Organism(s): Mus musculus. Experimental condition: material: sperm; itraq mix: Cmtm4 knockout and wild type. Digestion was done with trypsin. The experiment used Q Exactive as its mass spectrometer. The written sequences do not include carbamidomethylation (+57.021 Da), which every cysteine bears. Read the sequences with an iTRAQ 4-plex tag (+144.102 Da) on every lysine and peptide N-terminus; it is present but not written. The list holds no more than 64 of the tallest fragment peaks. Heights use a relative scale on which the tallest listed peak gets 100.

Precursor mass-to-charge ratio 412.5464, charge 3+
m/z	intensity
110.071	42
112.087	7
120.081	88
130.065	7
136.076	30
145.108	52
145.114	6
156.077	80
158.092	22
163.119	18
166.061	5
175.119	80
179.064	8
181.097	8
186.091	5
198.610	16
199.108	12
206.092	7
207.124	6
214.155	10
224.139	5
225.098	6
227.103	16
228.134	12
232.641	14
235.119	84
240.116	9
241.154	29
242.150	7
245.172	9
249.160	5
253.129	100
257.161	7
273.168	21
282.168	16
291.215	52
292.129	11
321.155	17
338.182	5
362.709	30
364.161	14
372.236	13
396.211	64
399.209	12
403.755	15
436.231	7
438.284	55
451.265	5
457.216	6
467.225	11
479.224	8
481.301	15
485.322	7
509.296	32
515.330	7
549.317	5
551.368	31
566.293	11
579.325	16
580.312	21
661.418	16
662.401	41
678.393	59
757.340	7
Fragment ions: 253.129 y2, 120.081 immonium F, 235.119 y2-H2O, 156.077 y1, 396.211 b2, 145.108 cleaved tag, 110.071 immonium H, 509.296 b3, 198.610 b2 2+, 282.168 b1, 481.301 a3, 364.161 y3-H2O, 240.116 y4 2+, 479.224 y4
Peptide matches:
1) HNLFTPEPH: almost certain, 98%
Molecular formula: C54[13C]3H82N15[15N]O15
Bond coverage: 6 of 8
From protein: Ciliary microtubule inner protein 2A (Cimip2a, Q9D4K5)
Protein positions: 7-15
Organism: Mus musculus
Precursor neutral mass: 1234.617 Da
Order taken from the database: F4-T5, P6-E7